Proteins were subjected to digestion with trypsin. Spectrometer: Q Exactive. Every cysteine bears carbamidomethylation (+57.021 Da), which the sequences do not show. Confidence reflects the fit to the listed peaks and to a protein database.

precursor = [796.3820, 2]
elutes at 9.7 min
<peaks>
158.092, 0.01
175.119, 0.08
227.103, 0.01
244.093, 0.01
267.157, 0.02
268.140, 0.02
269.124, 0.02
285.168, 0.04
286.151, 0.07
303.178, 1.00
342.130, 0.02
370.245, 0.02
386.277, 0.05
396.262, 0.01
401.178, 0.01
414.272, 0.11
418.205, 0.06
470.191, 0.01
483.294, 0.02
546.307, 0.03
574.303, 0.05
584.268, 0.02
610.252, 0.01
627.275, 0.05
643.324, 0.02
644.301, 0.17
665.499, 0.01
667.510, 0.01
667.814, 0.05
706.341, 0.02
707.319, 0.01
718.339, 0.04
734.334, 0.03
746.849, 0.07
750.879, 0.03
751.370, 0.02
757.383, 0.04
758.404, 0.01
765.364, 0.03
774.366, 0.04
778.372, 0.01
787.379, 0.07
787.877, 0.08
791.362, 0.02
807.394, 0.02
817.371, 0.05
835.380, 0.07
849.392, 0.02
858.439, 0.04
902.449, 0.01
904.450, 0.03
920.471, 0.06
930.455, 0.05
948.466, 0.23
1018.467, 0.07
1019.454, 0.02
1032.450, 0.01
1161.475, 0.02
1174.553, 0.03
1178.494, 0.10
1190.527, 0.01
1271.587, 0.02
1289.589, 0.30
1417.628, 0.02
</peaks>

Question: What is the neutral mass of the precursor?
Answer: The value is 1590.749 Da, the product of (m/z − 1.00728) and 2.

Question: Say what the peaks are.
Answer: y1 +R 175.119, y2 +Q 303.178, y3 +D 418.205, y5 +PE 644.301, y6 +L 757.383, y7 +T 858.439, y8 +C 1018.467, y9 +C 1178.494, y10²⁺ +K[Dimethyl] 667.814, y11²⁺ +T 718.339, y12²⁺ +G 746.849, b4 414.272, b5 +C 574.303, b6 +C 734.334, b7 +T 835.380, b8 +L 948.466, b10 +PE 1174.553, b11 +D 1289.589, y1-NH3 158.092, y2-H2O 285.168, y2-NH3 286.151, y3-NH3 401.178, y5-NH3 627.275, y9-NH3 1161.475, b4-H2O 396.262, b7-H2O 817.371, b8-H2O 930.455, b11-H2O 1271.587, a4 386.277, a5 546.307, a6 706.341, a8 920.471, p-H2O²⁺ 787.379, p-NH3²⁺ 787.877, internal-PE 227.103, internal-DQ 244.093, internal-PED 342.130, internal-PEDQ 470.191

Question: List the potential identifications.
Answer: VGTK[Dimethyl]CCTLPEDQR (90%)